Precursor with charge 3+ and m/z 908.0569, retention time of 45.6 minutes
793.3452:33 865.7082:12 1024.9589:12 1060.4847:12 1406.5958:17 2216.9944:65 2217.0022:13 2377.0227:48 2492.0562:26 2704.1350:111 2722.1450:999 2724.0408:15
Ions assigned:
1406.60: y(11)
1024.96: y(17)++
1060.48: y(18)++ +A
2217.00: y(19) +P
2377.02: y(20) +C(cam)
2492.06: y(21) +D
2722.15: parent
Suggested sequence: ETDC(cam)PAGGDKVWHEC(cam)DYLQQADK (prob. 0.90)
Modified residues: carbamidomethylation on C4 and carbamidomethylation on C15
Elemental formula: C114H168N32O42S2
Error: +2.0 ppm

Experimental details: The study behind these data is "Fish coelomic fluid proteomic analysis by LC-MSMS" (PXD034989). Enzyme: trypsin. Spectrometer: timsTOF Pro.